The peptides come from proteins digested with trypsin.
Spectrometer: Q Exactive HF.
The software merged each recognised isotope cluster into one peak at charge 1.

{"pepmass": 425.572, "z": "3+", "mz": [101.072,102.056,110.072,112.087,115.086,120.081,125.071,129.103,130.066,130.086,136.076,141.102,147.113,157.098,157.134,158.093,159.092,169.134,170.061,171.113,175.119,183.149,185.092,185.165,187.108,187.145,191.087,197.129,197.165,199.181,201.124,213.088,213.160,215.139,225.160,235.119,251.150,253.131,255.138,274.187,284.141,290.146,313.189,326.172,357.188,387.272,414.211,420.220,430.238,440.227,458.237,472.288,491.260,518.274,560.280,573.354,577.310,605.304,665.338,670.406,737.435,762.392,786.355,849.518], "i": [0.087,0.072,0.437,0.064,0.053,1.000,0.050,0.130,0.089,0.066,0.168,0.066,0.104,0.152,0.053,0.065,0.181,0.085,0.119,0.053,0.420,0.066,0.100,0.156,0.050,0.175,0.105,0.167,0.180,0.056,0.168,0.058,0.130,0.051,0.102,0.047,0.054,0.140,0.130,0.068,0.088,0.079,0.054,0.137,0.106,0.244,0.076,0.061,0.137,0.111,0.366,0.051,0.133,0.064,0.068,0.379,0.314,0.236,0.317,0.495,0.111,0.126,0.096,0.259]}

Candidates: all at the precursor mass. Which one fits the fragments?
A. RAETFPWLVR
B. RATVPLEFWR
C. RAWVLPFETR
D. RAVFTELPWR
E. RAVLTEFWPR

A, i.e. RAETFPWLVR.

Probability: 99%
Peaks accounted for: 102.056 is immonium E | 112.087 is immonium R-NH3 | 120.081 is immonium F | 158.093 is y1-NH3 | 159.092 is immonium W | 175.119 is y1 | 274.187 is y2 | 357.188 is b3 | 387.272 is y3 | 440.227 is b4-H2O | 458.237 is b4 | 573.354 is y4 | 577.310 is a5 | 605.304 is b5 | 670.406 is y5